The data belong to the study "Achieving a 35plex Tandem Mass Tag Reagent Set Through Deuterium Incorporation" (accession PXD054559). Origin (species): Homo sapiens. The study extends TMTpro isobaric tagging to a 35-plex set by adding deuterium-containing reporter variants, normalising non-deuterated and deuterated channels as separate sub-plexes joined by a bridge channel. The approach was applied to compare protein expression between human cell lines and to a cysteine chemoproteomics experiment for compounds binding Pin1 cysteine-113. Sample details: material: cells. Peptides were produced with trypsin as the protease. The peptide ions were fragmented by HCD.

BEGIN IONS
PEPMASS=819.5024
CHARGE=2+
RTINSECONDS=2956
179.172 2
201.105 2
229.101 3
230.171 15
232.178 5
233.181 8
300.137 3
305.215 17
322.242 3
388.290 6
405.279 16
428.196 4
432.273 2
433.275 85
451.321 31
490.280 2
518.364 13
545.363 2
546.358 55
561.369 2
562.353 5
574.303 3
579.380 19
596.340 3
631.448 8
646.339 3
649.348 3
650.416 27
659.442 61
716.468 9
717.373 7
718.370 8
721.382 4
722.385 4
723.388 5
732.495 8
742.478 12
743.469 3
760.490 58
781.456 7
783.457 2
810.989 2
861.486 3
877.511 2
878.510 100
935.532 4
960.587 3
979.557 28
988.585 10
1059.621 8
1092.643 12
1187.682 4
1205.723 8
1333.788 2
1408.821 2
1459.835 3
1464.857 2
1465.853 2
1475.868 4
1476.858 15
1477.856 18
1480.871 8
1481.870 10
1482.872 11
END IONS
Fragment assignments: y1 +K[TMTpro] (451.321), y2 +Q (579.380), y3 +A (650.416), y4 +M (781.456), y5 +P (878.510), y6 +T (979.557), y6^2 (490.280), y7 +L (1092.643), y8 +I (1205.723), b1 +[TMTpro]-Q (433.275), b2 +I (546.358), b3 +L (659.442), b4 +T (760.490), b6 +PM (988.585), b7 +A (1059.621), b8 +Q (1187.682), y2-18 (561.369), y2-17 (562.353), y5-17 (861.486), b4-18 (742.478), b4-17 (743.469), a1 (405.279), a2 (518.364), a3 (631.448), a4 (732.495), a6 (960.587), precursor-17^2 (810.989), int. PM-28 (201.105), int. PM (229.101), int. PMA (300.137), int. PMAQ (428.196), intact tag (305.215)
Peptide call: [TMTpro]-QILTPMAQK[TMTpro]
Match confidence: 0.99
Modified residues: a TMTpro tag on the N-terminus and a TMTpro tag on K9
Precursor error: +4.3 ppm
Explained intensity: 78%
Cleavages seen: 8 of 8
Taxon: Homo sapiens
Measured neutral mass: 1636.990 Da
Residues whose order the peaks leave open: none